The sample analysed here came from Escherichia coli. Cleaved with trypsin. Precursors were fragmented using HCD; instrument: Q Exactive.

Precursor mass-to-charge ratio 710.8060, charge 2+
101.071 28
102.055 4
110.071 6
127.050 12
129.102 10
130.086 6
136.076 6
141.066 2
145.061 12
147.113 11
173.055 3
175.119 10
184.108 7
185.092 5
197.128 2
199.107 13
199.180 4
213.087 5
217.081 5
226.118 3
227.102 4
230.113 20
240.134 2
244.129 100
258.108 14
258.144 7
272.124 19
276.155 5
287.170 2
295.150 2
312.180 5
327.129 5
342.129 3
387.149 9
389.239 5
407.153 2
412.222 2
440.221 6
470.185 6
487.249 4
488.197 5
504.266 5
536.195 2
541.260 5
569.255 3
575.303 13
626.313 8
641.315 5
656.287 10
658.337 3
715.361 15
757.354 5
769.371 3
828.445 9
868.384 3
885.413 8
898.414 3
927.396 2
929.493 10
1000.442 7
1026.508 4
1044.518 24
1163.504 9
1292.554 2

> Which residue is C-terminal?
The residue is arginine (R).

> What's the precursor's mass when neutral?
That works out to 1419.597 Da: (m/z − 1.00728) × 2.

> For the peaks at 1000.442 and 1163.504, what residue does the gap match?
Measured gap 163.062 versus residue mass 163.063: a match to tyrosine (Y).

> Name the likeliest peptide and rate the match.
{"[+57.0215]-AEYDQMWQHR": "85%", "something else": "15%"}

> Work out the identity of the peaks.
a(1) = 101.071 | immonium E = 102.055 | immonium H = 110.071 | immonium Y = 136.076 | y(1) = 175.119 | a(2) = 230.113 | b(2) = 258.108 | y(2)-NH3 = 295.150 | y(2) = 312.180 | int YDQ = 407.153 | b(4) = 536.195 | y(4) = 626.313 | y(5) = 757.354 | y(6)-NH3 = 868.384 | y(6) = 885.413 | y(7) = 1000.442 | y(8) = 1163.504 | y(9) = 1292.554

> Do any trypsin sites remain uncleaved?
Missed sites: 0.

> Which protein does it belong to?
Curved DNA-binding protein (cbpA, Q7AFV7), residues 63 to 72.

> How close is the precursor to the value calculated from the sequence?
Calculated m/z 710.8068 implies an error of -1.1 ppm.